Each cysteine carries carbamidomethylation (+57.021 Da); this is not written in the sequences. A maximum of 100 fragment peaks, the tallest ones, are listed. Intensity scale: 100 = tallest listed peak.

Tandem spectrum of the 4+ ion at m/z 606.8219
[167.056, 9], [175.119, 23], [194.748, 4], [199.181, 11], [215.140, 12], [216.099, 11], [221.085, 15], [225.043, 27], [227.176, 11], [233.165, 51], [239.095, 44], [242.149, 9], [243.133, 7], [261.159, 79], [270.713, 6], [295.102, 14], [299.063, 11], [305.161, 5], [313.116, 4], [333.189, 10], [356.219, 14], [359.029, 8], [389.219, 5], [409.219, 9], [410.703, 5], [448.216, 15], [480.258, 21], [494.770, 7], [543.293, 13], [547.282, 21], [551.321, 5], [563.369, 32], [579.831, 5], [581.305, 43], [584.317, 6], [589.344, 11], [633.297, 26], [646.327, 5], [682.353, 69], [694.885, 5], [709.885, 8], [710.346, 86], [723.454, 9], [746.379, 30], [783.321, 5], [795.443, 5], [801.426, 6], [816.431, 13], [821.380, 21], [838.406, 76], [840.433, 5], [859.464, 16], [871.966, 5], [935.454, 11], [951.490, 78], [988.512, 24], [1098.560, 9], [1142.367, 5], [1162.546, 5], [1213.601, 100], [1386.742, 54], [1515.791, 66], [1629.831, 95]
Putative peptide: LEGQRPLHGIGIDENITTASFR 99%
Explained intensity: 31%
Backbone bonds with an ion: 13 of 21
Annotated peaks:
ion	m/z
y1	175.119
a2	215.140
b2	243.133
y2-NH3	305.161
b7-NH3++	389.219
y3	409.219
y4	480.258
b9++	494.770
b10++	551.321
b11++	579.831
y5	581.305
b5	584.317
y6	682.353
y7	795.443
b16++	871.966
b13	1386.742
b14	1515.791
b15	1629.831

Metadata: This sample is of Pseudomonas aeruginosa BWHPSA046 origin. Sample conditions: strain: PAO1; material: total cell lysate; extract: streptavidin enrichment of desthiobiotin-clicked proteins. Proteins were cut into peptides with trypsin. Analysis was carried out on Q Exactive Plus. The peak lists were processed by MaxQuant, which moves fragments of known charge to their 1+ m/z.